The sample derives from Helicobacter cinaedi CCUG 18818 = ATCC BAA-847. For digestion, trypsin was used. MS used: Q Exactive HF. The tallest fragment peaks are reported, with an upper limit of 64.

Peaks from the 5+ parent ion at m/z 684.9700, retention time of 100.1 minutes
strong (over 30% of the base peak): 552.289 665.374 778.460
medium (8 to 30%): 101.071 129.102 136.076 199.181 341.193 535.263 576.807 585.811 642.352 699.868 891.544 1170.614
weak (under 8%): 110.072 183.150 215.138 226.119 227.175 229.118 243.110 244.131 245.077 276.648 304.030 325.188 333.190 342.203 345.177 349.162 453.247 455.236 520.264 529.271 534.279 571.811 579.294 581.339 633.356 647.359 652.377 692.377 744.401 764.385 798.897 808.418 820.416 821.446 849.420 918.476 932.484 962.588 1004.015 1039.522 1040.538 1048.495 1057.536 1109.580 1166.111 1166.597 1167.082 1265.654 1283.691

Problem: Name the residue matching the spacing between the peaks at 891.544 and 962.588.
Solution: Gap: 71.044 | Match: alanine (A) | Residue mass: 71.037

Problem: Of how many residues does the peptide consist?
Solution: Peptide length = 30 residues.

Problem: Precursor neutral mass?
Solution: A neutral mass of 3419.814 Da follows from (m/z − 1.00728) × 5.

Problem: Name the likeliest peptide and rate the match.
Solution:
#1 DKTPHLTYTLIDESTYKPINQALIIPNHGK: very high, 99%

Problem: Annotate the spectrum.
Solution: y3 (341.193) | y4 (455.236) | y5 (552.289) | y5^2 (276.648) | y6 (665.374) | y6^2 (333.190) | y7 (778.460) | y8 (891.544) | y9 (962.588) | b2 (244.131) | b3 (345.177) | b5 (579.294) | b6 (692.377) | b9 (1057.536) | b9^2 (529.271) | b10 (1170.614) | b10^2 (585.811) | b11 (1283.691) | b11^2 (642.352) | b12^2 (699.868) | b13^2 (764.385) | b17^2 (1004.015) | b20^2 (1166.111) | b21^3 (820.416) | b22^2 (1265.654) | y1-18 (129.102) | y5-17 (535.263) | b2-18 (226.119) | b9-18 (1039.522) | b9-18^2 (520.264) | b10-18^2 (576.807) | b11-18^2 (633.356) | b14-18^2 (798.897) | b15-18^2 (849.420) | int. LI-28 (199.181) | int. LT (215.138) | int. LI (227.175) | int. ID (229.118) | int. NQ (243.110) | int. DE (245.077) | int. PIN (325.188) | int. LID (342.203) | int. PNH (349.162) | int. PINQ (453.247) | immonium Q (101.071) | immonium H (110.072) | immonium Y (136.076)